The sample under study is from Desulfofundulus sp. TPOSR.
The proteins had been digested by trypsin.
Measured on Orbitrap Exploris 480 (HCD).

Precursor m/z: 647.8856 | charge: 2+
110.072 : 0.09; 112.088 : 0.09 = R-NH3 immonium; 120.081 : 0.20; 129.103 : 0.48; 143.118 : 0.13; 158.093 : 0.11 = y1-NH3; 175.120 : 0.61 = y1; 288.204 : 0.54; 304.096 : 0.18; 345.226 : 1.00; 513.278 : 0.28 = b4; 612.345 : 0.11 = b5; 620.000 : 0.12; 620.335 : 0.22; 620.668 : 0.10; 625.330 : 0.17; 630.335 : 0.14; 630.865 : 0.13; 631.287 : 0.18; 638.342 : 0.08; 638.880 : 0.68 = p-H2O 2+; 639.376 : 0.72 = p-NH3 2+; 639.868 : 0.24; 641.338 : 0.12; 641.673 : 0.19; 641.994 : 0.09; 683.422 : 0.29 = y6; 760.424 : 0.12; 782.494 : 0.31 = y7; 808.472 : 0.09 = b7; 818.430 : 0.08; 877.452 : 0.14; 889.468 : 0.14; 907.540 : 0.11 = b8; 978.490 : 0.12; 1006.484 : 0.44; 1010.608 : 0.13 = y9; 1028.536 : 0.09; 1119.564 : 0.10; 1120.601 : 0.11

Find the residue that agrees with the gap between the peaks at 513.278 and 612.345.
The gap amounts to 99.067; the matching residue is valine (V) at residue mass 99.068.

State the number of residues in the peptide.
Number of residues: 11.

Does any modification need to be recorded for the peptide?
No.

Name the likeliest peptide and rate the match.
  QRLDVPVVVNR (0.99)

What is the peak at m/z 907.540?
Ion: b8. m/z: 907.540. Corresponds to the first 8 residues (QRLDVPVV), charge 1+.

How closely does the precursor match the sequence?
Expected m/z 647.8831; deviation +3.8 ppm.

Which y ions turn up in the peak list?
y1, y6, y7 and y9.

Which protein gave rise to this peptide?
Bifunctional phosphoglucose/phosphomannose isomerase (SAMN02745219_00584, A0A1M6C3N7, Desulfofundulus thermosubterraneus), residues 71 to 81.